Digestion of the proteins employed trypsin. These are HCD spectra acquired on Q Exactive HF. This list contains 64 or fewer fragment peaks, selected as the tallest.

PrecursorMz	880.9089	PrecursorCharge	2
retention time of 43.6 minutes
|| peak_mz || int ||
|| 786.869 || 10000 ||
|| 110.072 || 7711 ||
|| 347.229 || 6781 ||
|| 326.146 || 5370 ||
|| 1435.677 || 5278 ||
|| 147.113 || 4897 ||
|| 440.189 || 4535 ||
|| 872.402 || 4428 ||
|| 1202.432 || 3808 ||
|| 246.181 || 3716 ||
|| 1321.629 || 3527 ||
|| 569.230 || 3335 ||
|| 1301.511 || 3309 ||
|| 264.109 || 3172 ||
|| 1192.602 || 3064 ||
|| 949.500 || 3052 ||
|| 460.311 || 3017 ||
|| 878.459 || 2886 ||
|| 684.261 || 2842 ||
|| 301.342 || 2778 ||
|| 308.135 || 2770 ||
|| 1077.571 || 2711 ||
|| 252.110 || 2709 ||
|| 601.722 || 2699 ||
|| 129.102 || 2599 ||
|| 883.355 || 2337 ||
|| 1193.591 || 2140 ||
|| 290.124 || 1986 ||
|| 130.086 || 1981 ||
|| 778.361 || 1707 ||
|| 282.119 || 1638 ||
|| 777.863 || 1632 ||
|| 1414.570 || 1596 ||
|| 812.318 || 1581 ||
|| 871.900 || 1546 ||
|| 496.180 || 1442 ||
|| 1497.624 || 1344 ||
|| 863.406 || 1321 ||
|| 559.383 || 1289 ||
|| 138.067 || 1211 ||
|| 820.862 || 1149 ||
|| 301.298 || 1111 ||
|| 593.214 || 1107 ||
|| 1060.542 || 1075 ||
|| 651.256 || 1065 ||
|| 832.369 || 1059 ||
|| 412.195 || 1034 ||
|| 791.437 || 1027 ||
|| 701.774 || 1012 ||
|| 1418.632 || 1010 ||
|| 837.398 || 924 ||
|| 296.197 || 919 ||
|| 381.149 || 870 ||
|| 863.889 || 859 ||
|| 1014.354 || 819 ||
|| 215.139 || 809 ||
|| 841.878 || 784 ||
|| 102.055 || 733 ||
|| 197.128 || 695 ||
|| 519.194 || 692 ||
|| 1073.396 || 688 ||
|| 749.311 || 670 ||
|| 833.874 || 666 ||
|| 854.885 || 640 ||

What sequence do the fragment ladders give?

With a charge of 2+, the precursor at m/z 880.9089 amounts to 1759.803 Da as a neutral molecule.

Beginning at water plus a proton (19.018), read the y ions from the C-terminus:
y1 147.113: +128.095 = K
y2 246.181: +99.068 = V
y3 347.229: +101.048 = T
y4 460.311: +113.082 = L/I
y5 559.383: +99.072 = V
y7 791.437: +232.054 = possibly C + E
y8 878.459: +87.022 = S
y9 949.500: +71.041 = A
y10 1077.571: +128.071 = Q
y11 1192.602: +115.031 = D
y12 1321.629: +129.027 = E
y13 1435.677: +114.048 = N
From the end of the y ladder to the whole peptide (MH+): 325.13 = a gap of unknown composition

b ions in order from the N-terminus, measured from a proton (1.007):
b(n) 326.146: +325.139 = a gap of unknown composition
b(n) 440.189: +114.043 = N
b(n) 569.230: +129.041 = E
b(n) 684.261: +115.031 = D
b(n) 812.318: +128.057 = Q
b(n) 883.355: +71.037 = A
b(n) 1073.396: +190.041 = possibly C + S
b(n) 1202.432: +129.036 = E
b(n) 1301.511: +99.079 = V

Given the precursor mass, the b ion at 1073.396 and the y ion at 791.437 break bonds that are 103.02 apart: C

These steps get as far as [gap 325.139]NEDQASCEVLTVK, leaving the gaps open. L stands for leucine or isoleucine, which have the same mass.

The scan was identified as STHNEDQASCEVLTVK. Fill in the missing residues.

325.139 = STH (calculated 325.139)
The peptide's calculated mass is 1759.805 Da.

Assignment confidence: secure, 99%
Interpreted peaks:
m/z 786.87: y14++
m/z 110.07: imm(H)
m/z 347.23: y3
m/z 326.15: b3
m/z 1435.68: y13
m/z 147.11: y1
m/z 440.19: b4
m/z 872.40: parent-NH3++
m/z 1202.43: b11
m/z 246.18: y2
m/z 1321.63: y12
m/z 569.23: b5
m/z 1301.51: b12
m/z 1192.60: y11
m/z 949.50: y9
m/z 460.31: y4
m/z 878.46: y8
m/z 684.26: b6
m/z 308.14: b3-H2O
m/z 1077.57: y10
m/z 252.11: int HN
m/z 601.72: b11++
m/z 129.10: y1-H2O
m/z 883.36: b8
m/z 130.09: y1-NH3
m/z 778.36: y14-NH3++
m/z 777.86: y14-H2O++
m/z 1414.57: b13
m/z 812.32: b7
m/z 871.90: parent-H2O++
m/z 496.18: int HNED
m/z 1497.62: b14-H2O
m/z 559.38: y5
m/z 593.21: b11-NH3++
m/z 1060.54: y10-NH3
m/z 651.26: b12++
m/z 412.20: a4
m/z 791.44: y7
m/z 1418.63: y13-NH3
m/z 837.40: y15++
m/z 381.15: int HNE
m/z 215.14: int LT
m/z 102.06: imm(E)
m/z 197.13: int LT-H2O
m/z 1073.40: b10
m/z 749.31: b14-H2O++